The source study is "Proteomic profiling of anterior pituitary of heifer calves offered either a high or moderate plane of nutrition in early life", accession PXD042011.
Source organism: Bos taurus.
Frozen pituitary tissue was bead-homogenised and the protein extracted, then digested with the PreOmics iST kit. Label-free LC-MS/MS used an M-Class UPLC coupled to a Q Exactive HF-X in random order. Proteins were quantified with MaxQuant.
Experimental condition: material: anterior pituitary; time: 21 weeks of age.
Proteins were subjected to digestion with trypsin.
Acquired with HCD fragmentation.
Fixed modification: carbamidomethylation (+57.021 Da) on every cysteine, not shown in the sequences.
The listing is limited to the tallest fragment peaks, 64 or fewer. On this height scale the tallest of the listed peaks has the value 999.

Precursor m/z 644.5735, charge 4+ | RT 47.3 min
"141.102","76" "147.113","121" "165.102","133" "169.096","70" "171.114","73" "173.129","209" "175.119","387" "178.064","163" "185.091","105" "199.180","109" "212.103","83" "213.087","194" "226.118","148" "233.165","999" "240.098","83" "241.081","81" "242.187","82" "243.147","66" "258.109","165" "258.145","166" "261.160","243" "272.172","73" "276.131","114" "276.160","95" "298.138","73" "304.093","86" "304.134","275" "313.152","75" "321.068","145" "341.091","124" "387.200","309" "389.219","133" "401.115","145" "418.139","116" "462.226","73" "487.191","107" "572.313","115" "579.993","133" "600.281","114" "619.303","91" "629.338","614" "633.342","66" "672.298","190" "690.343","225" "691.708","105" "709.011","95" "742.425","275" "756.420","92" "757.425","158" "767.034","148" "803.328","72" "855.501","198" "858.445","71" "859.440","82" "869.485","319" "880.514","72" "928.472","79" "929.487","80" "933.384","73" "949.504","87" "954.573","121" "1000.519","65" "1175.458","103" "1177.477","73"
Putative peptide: LFQECCPQSTDRVVLIGGKPDR
How sure: 99%
Chemical formula: C109H179N33O35S2 | Monoisotopic mass: 2574.2683 Da | Share of listed intensity explained: 54% | Bond coverage: 11 of 21 | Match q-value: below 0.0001 | Order taken from the database: L1-F2, E4-C5, P7-V13, G18-K19, P20-D21
Labelled peaks:
171.114 → int IG
175.119 → y1
185.091 → int PD-28
213.087 → int PD
226.118 → int PQ
233.165 → a2
240.098 → int QE-18
243.147 → b2-18
258.109 → int QE
261.160 → b2
313.152 → int PQS
321.068 → int CC
387.200 → y3
389.219 → b3
418.139 → int QEC
572.313 → y5
579.993 → y16^3
629.338 → y6
633.342 → y17^3
742.425 → y7
855.501 → y8
869.485 → y16^2
949.504 → y17^2
954.573 → y9